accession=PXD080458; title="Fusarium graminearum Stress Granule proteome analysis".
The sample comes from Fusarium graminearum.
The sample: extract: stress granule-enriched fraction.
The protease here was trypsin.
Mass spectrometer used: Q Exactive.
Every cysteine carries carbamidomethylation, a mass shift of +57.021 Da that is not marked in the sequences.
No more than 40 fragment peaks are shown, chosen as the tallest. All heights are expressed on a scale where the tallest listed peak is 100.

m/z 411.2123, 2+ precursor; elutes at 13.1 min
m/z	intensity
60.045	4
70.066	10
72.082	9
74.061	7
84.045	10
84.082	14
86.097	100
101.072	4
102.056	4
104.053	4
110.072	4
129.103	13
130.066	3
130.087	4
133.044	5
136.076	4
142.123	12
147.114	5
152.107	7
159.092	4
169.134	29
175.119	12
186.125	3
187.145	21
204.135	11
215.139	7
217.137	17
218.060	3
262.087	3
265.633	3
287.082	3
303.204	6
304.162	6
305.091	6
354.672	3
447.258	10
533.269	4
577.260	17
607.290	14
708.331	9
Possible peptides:
1. LTCGSVGK | 0.99
Modifications: only the fixed ones | Theoretical neutral mass: 820.4113 Da | Matched intensity: 63% | Protein match: 4-hydroxy-2-oxoglutarate aldolase, mitochondrial (FUG_LOCUS397535, A0A2H3HD10) | Location: 189-196 | Taxon: Gibberella zeae
Fragment matches:
| m/z | ion |
|---|---|
| 86.097 | imm. L/I |
| 187.145 | a_2 |
| 84.082 | imm. K-NH3 |
| 607.290 | y_6 |
| 129.103 | y_1-H2O |
| 204.135 | y_2 |
| 447.258 | y_5 |
| 72.082 | imm. V |
| 708.331 | y_7 |
| 215.139 | b_2 |
| 74.061 | imm. T |
| 305.091 | int. CGS |
| 303.204 | y_3 |
| 147.114 | y_1 |
| 133.044 | imm. C(cam) |
| 130.087 | y_1-NH3 |
| 60.045 | imm. S |
| 287.082 | int. CGS-H2O |
| 218.060 | int. CG |
| 354.672 | y_7²⁺ |
| 186.125 | y_2-H2O |
| 262.087 | int. TC |